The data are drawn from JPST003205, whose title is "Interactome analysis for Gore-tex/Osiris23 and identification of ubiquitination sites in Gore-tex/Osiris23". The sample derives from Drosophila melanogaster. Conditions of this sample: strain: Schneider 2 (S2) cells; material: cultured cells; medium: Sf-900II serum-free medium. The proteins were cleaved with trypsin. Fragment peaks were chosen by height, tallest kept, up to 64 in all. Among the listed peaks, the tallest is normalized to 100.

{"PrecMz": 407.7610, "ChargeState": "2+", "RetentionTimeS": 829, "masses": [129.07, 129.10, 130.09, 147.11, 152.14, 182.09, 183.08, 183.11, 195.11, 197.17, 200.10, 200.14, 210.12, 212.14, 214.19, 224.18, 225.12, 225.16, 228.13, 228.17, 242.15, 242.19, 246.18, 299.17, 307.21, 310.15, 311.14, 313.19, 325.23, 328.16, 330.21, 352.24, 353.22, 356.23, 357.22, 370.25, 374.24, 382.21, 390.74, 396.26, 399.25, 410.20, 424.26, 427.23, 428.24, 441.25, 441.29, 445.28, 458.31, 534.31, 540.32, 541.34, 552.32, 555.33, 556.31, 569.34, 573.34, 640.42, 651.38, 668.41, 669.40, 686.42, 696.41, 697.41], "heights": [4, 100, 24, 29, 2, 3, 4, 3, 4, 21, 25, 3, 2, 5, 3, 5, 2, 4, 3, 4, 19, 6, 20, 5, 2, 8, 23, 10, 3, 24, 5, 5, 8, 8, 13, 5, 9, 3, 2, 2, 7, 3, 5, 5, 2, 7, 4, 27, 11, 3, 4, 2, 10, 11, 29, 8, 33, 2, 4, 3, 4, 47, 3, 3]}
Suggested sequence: KLQAQVK
Estimated probability: 99%
Modifications: none; Elemental formula: C36H67N11O10; Calculated mass: 813.5072 Da; Matched intensity: 79%; Bond coverage: 6 of 6; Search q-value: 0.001; Precursor neutral mass: 813.507 Da
Marked peaks: 129.10 = y1-H2O+ | 130.09 = y1-NH3+ | 147.11 = y1+ | 200.10 = QA internal | 200.14 = QV-CO internal | 212.14 = b4-H2O++ | 214.19 = a2+ | 224.18 = b2-H2O+ | 225.16 = b2-NH3+ | 228.13 = QV internal | 228.17 = y2-H2O+ | 242.15 = LQ internal | 242.19 = b2+ | 246.18 = y2+ | 299.17 = AQV internal | 313.19 = LQA internal | 328.16 = QAQ internal | 352.24 = b3-H2O+ | 353.22 = b3-NH3+ | 356.23 = y3-H2O+ | 357.22 = y3-NH3+ | 370.25 = b3+ | 374.24 = y3+ | 399.25 = parent-NH3++ | 424.26 = b4-NH3+ | 427.23 = QAQV internal | 441.25 = LQAQ internal | 445.28 = y4+ | 541.34 = a5+ | 552.32 = b5-NH3+ | 556.31 = y5-NH3+ | 569.34 = b5+ | 573.34 = y5+ | 640.42 = a6+ | 651.38 = b6-NH3+ | 668.41 = b6+ | 686.42 = y6+